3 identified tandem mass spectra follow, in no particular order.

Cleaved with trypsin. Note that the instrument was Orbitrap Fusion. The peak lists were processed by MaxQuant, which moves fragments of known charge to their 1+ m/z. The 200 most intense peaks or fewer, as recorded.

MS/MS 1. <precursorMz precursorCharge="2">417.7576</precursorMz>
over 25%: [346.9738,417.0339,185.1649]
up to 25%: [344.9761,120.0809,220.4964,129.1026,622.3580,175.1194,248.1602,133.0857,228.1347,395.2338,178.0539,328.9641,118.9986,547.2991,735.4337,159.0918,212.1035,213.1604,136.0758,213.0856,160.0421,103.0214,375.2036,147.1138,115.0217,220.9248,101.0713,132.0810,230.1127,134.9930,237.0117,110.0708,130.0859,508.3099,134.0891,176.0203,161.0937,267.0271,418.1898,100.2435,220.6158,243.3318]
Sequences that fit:
* VINLFTK: probable
Modifications: none
Stretches of unproven order: none
Peak identities: a2 (185.1649), imm. F (120.0809), y1-H2O (129.1026), y5 (622.3580), y2 (248.1602), y3 (395.2338), y6 (735.4337), b2 (213.1604), internal NLF (375.2036), y1 (147.1138), y1-NH3 (130.0859), y4 (508.3099)

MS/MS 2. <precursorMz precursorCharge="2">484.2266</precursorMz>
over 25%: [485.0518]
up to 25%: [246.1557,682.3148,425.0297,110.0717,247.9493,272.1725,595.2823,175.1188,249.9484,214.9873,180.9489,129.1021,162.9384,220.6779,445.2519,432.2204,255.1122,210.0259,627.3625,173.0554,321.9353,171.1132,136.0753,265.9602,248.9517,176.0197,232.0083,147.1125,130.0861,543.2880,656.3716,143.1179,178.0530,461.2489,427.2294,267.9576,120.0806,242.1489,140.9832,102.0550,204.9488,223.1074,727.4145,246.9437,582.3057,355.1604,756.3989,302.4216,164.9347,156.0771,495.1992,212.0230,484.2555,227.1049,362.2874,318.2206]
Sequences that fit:
* DGLSYADAR: probable
Modifications: none
Stretches of unproven order: D1-G2, A6-D7
Peak identities: y2 (246.1557), y6 (682.3148), y5 (595.2823), y1 (175.1188), y4 (432.2204), b2 (173.0554), imm. Y (136.0753), b4-H2O (355.1604)

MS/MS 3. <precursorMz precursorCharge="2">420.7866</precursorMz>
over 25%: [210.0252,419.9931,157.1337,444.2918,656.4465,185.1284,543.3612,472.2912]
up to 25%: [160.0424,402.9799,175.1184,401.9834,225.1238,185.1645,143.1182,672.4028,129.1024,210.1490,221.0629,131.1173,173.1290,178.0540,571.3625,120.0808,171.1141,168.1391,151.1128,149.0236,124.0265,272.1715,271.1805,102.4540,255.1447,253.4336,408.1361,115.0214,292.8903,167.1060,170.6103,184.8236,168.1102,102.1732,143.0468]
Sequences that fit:
* ALLVGVLR: probable
Modifications: none
Stretches of unproven order: A1-L2, G5-L7
Peak identities: a2 (157.1337), y4 (444.2918), y6 (656.4465), b2 (185.1284), y5 (543.3612), y1 (175.1184), y2-NH3 (271.1805)